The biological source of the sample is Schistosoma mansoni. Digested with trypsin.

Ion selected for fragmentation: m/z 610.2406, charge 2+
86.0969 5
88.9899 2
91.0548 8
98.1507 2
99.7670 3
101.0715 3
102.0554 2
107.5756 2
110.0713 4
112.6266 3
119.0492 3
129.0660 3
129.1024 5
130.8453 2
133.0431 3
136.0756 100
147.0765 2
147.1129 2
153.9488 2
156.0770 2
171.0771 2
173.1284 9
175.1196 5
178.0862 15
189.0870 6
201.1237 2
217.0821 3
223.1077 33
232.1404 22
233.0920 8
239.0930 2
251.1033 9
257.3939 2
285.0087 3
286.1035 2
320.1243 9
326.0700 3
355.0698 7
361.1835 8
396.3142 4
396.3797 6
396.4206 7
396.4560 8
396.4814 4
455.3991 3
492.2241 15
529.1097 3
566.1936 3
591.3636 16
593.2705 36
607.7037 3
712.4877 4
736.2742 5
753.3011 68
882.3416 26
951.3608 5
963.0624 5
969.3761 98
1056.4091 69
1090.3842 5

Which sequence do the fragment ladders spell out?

A precursor at m/z 610.2406 with charge 2+ means a neutral mass of 1218.467 Da.

From the C-terminus, the y series, with water plus one proton (19.018) as its origin:
y1 175.1196: +156.1018 = R
y2 232.1404: +57.0208 = G
y3 361.1835: +129.0431 = E
y4 492.2241: +131.0406 = M
y5 593.2705: +101.0464 = T
y6 753.3011: +160.0306 = C(+57.02)
y7 882.3416: +129.0405 = E
y8 969.3761: +87.0345 = S
y9 1056.4091: +87.0330 = S
Intact peptide (MH+) less the final y ion: 163.06 = Y

The assignment is YSSEC[Carbamidomethyl]TMEGR, and calculation gives its mass as 1218.465 Da.

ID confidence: firm
Fragment annotation: 175.1196 -> y1, 232.1404 -> y2, 361.1835 -> y3, 492.2241 -> y4, 593.2705 -> y5, 753.3011 -> y6, 882.3416 -> y7, 969.3761 -> y8, 1056.4091 -> y9, 251.1033 -> b2, 736.2742 -> y6-NH3, 951.3608 -> y8-H2O, 233.0920 -> b2-H2O, 320.1243 -> b3-H2O, 223.1077 -> a2, 189.0870 -> int(SE-CO), 217.0821 -> int(SE), 102.0554 -> imm(E), 133.0431 -> imm(C(cam)), 136.0756 -> imm(Y)